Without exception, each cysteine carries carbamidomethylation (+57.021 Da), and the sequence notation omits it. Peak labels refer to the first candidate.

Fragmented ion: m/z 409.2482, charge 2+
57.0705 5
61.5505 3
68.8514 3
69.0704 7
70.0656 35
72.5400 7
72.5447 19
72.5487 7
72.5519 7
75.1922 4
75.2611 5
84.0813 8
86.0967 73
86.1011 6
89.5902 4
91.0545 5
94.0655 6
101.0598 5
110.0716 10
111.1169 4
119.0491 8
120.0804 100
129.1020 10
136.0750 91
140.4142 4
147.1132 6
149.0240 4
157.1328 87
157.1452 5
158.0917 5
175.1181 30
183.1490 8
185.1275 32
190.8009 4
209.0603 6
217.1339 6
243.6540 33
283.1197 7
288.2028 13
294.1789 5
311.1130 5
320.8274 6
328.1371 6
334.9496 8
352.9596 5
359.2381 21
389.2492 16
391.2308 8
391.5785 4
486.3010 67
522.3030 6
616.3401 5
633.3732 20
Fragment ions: 120.0804 imm. F, 157.1328 a_2, 86.0967 imm. L/I, 486.3010 y_4, 70.0656 imm. P, 243.6540 y_4²⁺, 185.1275 b_2, 175.1181 y_1, 633.3732 y_5, 389.2492 y_3, 288.2028 y_2, 158.0917 y_1-NH3, 616.3401 y_5-NH3
Candidate peptides:
#1 ALFPTIR 0.99
Modified residues: none; Precursor error: -4.8 ppm; Source protein: Aspartate carbamoyltransferase (pyrB, A0A0K2GFI1); Species: Nitrospira moscoviensis; Precursor neutral mass: 816.482 Da

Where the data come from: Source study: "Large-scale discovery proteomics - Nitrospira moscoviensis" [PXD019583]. This sample is of Nitrospira moscoviensis origin. Conditions of this sample: run type: fraction series; strain: M-1; genome: NZ_CP011801.1; material: cells; medium: NOB mineral salts medium with nitrite; setting: membrane bioreactor, steady state; extract: soluble protein fraction, high pH reversed-phase fractionated; fraction: high pH fraction 7. The sample was digested using trypsin. Spectrometer: Q Exactive.